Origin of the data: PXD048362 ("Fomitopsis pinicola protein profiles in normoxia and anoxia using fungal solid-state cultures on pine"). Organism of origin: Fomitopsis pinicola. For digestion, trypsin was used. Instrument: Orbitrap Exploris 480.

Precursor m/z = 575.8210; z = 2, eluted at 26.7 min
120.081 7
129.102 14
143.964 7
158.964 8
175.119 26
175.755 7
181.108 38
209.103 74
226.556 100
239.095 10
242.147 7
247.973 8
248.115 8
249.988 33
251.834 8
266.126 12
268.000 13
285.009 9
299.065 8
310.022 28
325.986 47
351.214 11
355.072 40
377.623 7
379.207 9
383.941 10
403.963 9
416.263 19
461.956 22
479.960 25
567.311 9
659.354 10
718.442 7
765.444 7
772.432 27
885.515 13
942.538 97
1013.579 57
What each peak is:
175.119,y1
416.263,y3
659.354,y5
772.432,y6
885.515,y7
942.538,y8
1013.579,y9
209.103,b2
266.126,b3
379.207,b4
248.115,b3-H2O
181.108,a2
351.214,a4
567.311,prec-NH3(2+)
Proposed peptides:
#1 HAGILQDQLR [99%]
Molecular formula: C49H83N17O15; Error: +1.7 ppm; Backbone bonds with an ion: 7 of 9; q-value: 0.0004; Residues whose order the peaks leave open: Q6-D7, Q8-L9